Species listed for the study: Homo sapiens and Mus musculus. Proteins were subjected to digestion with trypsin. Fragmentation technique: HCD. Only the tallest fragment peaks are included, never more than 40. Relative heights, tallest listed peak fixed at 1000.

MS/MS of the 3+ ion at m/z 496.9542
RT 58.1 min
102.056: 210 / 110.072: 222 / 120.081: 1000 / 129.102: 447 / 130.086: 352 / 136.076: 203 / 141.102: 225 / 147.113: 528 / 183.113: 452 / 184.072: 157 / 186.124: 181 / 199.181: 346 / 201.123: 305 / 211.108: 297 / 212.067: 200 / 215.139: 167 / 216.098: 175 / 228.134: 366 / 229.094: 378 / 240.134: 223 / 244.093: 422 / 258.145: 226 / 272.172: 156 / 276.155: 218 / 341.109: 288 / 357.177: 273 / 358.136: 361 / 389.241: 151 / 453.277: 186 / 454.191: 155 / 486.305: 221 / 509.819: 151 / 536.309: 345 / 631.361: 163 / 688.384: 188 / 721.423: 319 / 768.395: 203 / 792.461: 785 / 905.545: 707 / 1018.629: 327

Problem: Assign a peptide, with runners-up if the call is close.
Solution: LNNELLAK[Carbamidomethyl]FLEK
Probability: 90%

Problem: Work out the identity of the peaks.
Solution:
m/z 102.056: E immonium
m/z 120.081: F immonium
m/z 129.102: y1-18
m/z 130.086: y1-17
m/z 147.113: y1
m/z 211.108: b2-17
m/z 216.098: int. NE-28
m/z 228.134: b2
m/z 229.094: int. NN
m/z 244.093: int. NE
m/z 258.145: y2-18
m/z 276.155: y2
m/z 357.177: int. NEL
m/z 358.136: int. NNE
m/z 389.241: y3
m/z 453.277: y7(2+)
m/z 454.191: b4-17
m/z 509.819: y8(2+)
m/z 536.309: y4
m/z 631.361: y10(2+)
m/z 688.384: y11(2+)
m/z 721.423: y5
m/z 792.461: y6
m/z 905.545: y7
m/z 1018.629: y8